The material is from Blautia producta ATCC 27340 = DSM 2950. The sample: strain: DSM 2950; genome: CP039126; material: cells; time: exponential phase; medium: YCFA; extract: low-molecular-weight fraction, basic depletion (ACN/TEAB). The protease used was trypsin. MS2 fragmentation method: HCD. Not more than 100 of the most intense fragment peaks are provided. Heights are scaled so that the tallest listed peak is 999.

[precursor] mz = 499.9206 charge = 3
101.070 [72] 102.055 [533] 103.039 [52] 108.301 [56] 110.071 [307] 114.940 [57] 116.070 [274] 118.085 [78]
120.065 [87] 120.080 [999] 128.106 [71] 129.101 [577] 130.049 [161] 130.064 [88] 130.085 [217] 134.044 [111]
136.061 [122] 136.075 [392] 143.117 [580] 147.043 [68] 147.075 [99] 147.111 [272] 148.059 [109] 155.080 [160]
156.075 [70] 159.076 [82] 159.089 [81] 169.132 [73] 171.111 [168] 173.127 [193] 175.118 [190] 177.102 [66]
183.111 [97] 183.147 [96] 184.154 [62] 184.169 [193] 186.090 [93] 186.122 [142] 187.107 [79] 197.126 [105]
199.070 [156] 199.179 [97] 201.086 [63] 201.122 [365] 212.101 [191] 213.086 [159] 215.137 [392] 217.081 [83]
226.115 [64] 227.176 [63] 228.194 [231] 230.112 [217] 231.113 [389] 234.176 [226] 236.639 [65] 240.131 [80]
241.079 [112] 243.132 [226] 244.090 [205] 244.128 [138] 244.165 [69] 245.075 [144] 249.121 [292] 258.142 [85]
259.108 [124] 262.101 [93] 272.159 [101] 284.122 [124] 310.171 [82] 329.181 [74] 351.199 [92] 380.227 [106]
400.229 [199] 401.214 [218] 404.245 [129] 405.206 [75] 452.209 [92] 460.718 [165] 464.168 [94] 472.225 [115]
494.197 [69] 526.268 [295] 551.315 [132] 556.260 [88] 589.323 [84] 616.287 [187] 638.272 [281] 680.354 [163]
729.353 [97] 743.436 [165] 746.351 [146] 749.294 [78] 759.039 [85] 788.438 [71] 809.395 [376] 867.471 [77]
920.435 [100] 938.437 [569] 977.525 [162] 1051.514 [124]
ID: EFGIIEEEFKEK, probability 0.99
Elemental formula: C69H104N14O23; Monoisotopic mass: 1496.7399 Da; Mass error: +0.1 ppm; Protein: Iron-containing alcohol dehydrogenase (GXM18_03900, A0ABX6J7A6); Species: Blautia producta
Fragment assignments: [(147.11, "y1"), (404.25, "y3"), (551.32, "y4"), (680.35, "y5"), (809.40, "y6"), (405.21, "y6++"), (938.44, "y7"), (1051.51, "y8"), (526.27, "y8++"), (129.10, "y1-H2O"), (130.09, "y1-NH3"), (258.14, "y2-H2O"), (130.06, "y2-NH3++"), (920.44, "y7-H2O"), (460.72, "y7-H2O++"), (259.11, "b2-H2O"), (102.06, "a1"), (249.12, "a2"), (120.08, "F immonium")]